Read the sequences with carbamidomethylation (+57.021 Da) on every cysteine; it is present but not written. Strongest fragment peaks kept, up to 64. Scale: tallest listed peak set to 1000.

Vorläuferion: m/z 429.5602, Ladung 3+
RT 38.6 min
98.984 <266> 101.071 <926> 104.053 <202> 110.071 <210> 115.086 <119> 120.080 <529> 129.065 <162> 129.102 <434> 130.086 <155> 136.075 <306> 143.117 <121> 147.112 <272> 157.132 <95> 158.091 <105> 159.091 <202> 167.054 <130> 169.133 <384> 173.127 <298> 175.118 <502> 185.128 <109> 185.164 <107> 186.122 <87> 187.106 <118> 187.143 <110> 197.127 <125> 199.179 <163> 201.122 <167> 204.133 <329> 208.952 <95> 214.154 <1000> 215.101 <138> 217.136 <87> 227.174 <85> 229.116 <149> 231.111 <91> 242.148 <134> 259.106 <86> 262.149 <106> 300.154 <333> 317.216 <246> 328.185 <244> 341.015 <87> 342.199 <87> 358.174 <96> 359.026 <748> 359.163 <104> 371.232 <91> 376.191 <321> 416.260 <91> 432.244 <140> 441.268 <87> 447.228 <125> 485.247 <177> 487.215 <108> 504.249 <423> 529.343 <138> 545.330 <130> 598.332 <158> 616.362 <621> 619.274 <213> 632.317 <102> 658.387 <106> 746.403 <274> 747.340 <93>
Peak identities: y1 +R at 175.118 | y2 +S at 262.149 | y3 +N at 376.191 | y4 +A at 447.228 | y5 +G at 504.249 | y6 +D at 619.274 | y8 +GA at 747.340 | b2 +VD at 215.101 | b3 +L at 328.185 | b4 +I at 441.268 | y1-17 at 158.091 | y3-17 at 359.163 | a2 at 187.106
Match: VDLIVGADGANSR 99%
Mods: none; Backbone bonds with an ion: 10 of 12; Protein: Geranylgeranyl diphosphate reductase, chloroplastic (PTTT1_LOCUS1495, A0A8J9T4A5); Position in protein: 91-103; Measured neutral mass: 1285.659 Da; Residues whose order the peaks leave open: V1-D2, G6-A7

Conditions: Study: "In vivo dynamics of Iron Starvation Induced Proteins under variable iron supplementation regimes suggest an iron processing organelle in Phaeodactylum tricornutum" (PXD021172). The analysed material came from Phaeodactylum tricornutum. Sample conditions: material: cells. Enzymatic digestion was performed using trypsin. The instrument used was Q Exactive Plus.